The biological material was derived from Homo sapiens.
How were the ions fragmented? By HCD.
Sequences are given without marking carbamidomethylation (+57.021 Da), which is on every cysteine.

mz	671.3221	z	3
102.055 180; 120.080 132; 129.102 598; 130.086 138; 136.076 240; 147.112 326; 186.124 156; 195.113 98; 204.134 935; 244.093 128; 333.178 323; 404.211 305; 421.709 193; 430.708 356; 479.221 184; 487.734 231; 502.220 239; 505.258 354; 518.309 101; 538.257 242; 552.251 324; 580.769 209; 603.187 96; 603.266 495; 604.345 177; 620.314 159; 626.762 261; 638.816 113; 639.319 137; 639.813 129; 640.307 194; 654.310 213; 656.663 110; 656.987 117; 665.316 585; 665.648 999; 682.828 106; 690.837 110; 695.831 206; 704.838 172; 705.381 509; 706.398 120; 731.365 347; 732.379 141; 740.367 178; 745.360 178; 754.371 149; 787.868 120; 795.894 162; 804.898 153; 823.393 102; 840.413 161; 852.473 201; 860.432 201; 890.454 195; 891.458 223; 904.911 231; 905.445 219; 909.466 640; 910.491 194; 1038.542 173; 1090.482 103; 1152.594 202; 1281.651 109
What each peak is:
665.648: parent-NH3^3
204.134: y2
909.466: y9
129.102: y1-H2O
665.316: parent-H2O^3
705.381: y7
603.266: b5
430.708: b7^2
505.258: y5
731.365: b6
147.112: y1
552.251: b9^2
333.178: y3
404.211: y4
502.220: b4
487.734: b8^2
904.911: b16^2
891.458: y9-H2O
654.310: b11^2
580.769: b10^2
421.709: b7-H2O^2
479.221: b8-NH3^2
102.055: Imm-E
745.360: b13-H2O^2
840.413: b15^2
186.124: y2-H2O
130.086: y1-NH3
120.080: Imm-F
244.093: EN internal
Ranking:
1) RSEETKENEGFTVTAEGK: confident
PTMs: none | Calculated mass: 2010.9494 Da | Explained intensity: 64% | Backbone bonds with an ion: 13 of 17 | Species: Homo sapiens | Observed mass: 2010.944 Da | Stretches of unproven order: R1-E4, T12-V13